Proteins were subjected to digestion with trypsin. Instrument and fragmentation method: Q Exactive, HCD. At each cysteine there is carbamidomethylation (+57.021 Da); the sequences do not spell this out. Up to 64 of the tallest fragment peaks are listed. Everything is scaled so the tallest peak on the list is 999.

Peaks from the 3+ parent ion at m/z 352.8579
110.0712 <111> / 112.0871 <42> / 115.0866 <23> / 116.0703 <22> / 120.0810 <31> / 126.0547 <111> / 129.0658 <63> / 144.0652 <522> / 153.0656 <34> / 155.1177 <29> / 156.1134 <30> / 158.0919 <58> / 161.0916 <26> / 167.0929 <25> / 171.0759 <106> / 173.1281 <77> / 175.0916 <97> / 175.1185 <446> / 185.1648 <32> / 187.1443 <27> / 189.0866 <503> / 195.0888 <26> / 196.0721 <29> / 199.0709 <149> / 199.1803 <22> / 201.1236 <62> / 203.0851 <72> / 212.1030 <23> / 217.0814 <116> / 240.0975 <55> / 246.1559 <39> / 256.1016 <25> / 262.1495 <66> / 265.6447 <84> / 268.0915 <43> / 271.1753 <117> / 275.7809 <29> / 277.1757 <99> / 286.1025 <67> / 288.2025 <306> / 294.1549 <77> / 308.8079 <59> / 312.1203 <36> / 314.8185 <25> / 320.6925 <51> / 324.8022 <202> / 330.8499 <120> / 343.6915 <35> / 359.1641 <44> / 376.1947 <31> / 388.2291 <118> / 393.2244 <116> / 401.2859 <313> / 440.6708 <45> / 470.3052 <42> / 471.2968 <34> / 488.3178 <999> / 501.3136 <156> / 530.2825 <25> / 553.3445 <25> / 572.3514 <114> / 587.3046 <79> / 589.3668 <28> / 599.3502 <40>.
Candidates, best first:
  QELVGHFAR, 99%
PTMs: none
Monoisotopic mass: 1055.5512 Da
Matched intensity: 18%
Bonds covered: 6 of 8
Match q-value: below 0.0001
Measured neutral mass: 1055.552 Da
Fragment matches: y1 (175.1185); y2 (246.1559); y3 (393.2244); y4 (530.2825); y4^2 (265.6447); y5 (587.3046); y5^2 (294.1549); y6^2 (343.6915); y1-NH3 (158.0919); y3-NH3 (376.1947); b2-H2O (240.0975); Imm-H (110.0712); Imm-R-NH3 (112.0871); Imm-F (120.0810)